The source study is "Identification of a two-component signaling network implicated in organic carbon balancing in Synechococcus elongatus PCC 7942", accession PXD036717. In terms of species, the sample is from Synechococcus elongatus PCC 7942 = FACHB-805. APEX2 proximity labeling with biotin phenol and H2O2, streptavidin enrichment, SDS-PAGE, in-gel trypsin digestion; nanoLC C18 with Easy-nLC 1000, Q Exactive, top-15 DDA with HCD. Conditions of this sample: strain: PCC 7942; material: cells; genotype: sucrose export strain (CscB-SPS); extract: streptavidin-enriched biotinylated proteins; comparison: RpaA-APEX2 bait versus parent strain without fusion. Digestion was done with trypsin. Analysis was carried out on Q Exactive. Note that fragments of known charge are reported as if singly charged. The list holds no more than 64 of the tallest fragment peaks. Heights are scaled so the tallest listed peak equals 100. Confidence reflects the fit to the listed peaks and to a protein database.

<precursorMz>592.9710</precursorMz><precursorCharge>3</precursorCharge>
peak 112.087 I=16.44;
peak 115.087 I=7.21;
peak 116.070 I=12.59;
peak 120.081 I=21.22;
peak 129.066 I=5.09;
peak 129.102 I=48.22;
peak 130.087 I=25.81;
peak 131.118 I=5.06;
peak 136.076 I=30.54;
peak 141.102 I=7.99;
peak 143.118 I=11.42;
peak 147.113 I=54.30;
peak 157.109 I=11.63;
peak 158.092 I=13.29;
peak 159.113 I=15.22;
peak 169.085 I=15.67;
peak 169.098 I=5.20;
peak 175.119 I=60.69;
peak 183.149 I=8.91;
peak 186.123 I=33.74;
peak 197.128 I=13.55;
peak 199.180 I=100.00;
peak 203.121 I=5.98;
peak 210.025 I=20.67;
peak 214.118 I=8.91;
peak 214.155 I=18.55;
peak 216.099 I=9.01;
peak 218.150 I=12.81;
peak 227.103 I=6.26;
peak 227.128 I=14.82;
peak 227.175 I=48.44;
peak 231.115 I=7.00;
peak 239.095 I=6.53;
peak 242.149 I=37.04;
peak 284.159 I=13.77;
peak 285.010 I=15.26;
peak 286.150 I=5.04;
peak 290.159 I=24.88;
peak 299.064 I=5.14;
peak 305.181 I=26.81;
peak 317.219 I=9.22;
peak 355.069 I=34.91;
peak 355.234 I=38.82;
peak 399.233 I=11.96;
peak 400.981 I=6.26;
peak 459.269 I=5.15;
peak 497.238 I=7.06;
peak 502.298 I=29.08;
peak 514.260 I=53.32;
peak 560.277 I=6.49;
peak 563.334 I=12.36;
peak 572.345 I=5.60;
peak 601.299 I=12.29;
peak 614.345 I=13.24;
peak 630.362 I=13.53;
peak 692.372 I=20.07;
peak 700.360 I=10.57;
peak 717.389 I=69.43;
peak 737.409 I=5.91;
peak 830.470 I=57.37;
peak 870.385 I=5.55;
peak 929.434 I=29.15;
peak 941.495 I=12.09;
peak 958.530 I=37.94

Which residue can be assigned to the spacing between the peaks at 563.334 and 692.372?
The residue mass of glutamate (E) is 129.043, which matches the gap of 129.038.

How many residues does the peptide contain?
14 amino acid residues.

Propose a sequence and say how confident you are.
RLEDSVNDREFLQR (prob. 0.99)

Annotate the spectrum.
175.119 → y(1) +R
563.334 → y(4) +FLQ
692.372 → y(5) +E
399.233 → b(3) +RLE
514.260 → b(4) +D
601.299 → b(5) +S
700.360 → b(6) +V
929.434 → b(8) +ND
157.109 → y(1)-H2O
158.092 → y(1)-NH3
286.150 → y(2)-NH3
830.470 → y(6)-H2O
497.238 → b(4)-NH3
112.087 → R-NH3 immonium
120.081 → F immonium

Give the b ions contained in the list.
b3, b4, b5, b6 and b8.